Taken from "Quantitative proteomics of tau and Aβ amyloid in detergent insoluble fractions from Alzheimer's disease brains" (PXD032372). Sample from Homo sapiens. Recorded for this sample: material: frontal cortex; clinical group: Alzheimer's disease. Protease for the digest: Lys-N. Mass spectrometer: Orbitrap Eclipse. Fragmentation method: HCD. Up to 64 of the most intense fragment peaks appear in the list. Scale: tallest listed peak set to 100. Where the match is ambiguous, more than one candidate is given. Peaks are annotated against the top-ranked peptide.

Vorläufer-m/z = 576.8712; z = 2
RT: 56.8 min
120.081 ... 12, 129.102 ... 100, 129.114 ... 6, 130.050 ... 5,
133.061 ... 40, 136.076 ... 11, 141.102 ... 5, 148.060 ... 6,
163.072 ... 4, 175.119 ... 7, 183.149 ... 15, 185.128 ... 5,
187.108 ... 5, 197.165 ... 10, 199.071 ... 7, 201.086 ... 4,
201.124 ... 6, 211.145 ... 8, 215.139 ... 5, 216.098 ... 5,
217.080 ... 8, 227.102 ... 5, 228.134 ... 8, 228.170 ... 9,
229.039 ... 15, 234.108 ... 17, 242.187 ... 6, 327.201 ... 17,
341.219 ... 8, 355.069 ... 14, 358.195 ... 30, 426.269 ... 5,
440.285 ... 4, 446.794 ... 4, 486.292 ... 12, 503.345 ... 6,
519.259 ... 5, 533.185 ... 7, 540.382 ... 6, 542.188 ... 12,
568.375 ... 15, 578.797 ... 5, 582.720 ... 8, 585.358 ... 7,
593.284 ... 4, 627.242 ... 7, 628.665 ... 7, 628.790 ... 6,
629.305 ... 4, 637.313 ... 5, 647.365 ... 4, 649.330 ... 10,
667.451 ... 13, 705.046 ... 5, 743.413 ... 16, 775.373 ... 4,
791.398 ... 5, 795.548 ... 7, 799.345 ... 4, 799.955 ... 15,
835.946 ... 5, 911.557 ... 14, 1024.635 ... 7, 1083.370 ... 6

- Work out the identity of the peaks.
  y1-H2O	130.050
y1	148.060
b2	242.187
NLV internal	327.201
LNL internal	341.219
y3	358.195
NLVV internal	426.269
LNLV internal	440.285
b8 2+	446.794
y4	486.292
b9 2+	503.345
b5	568.375
y5	585.358
b6	667.451
b7	795.548
y8	911.557
y9	1024.635

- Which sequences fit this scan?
  KLNLVVKPLE (firm, 99%)

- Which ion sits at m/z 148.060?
  m/z 148.060 is due to y1, that is, the last residue (E), charge 1+.